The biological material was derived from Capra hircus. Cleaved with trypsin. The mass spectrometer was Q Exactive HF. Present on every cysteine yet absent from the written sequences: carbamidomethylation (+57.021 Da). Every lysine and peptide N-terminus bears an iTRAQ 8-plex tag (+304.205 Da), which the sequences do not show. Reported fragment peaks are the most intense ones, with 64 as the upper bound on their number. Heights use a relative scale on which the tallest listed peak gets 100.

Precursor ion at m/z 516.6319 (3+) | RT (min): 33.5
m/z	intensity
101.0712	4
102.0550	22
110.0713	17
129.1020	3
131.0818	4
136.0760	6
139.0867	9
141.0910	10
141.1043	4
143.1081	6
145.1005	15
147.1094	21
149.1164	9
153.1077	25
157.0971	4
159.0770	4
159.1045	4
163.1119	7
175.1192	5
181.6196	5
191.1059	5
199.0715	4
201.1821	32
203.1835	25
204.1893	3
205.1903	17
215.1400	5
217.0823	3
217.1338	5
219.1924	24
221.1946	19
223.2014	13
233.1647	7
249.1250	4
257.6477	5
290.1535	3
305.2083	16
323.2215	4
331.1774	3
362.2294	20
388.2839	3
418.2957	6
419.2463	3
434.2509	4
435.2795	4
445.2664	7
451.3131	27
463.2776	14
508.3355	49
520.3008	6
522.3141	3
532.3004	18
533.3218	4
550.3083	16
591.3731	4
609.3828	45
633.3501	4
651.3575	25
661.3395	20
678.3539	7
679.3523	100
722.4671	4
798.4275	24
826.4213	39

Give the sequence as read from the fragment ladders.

The precursor has m/z 516.6319 and charge 3+, which gives a neutral mass of 1546.874 Da.

y series read C-terminus first; origin at water plus a proton (19.018):
y1 451.3131: +432.2953 = K(+304.21)
y2 508.3355: +57.0224 = G
y3 609.3828: +101.0473 = T
y4 722.4671: +113.0843 = L/I
Gap between the last y ion and the whole peptide (MH+): 825.41 = an unread stretch

b series, reading in from the N-terminus, initial value a proton (1.007):
b1 362.2294: +361.2221 = G with the terminal +304.21
b2 463.2776: +101.0482 = T
b3 550.3083: +87.0307 = S
b4 679.3523: +129.0440 = E
b5 826.4213: +147.0690 = F

Assigned peptide GTSEFITGK, theoretical mass 1546.882 Da. The masses do not tell L from I, so that choice is not read from the ladders.

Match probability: 99%
Ion assignments:
mz,ion
451.31,y(1)
508.34,y(2)
609.38,y(3)
722.47,y(4)
362.23,b(1)
463.28,b(2)
550.31,b(3)
679.35,b(4)
826.42,b(5)
591.37,y(3)-18
445.27,b(2)-18
532.30,b(3)-18
661.34,b(4)-18
435.28,a(2)
522.31,a(3)
651.36,a(4)
798.43,a(5)
131.08,int. TG-28
159.08,int. TG
199.07,int. SE-18
217.08,int. SE
102.06,immonium E
305.21,intact tag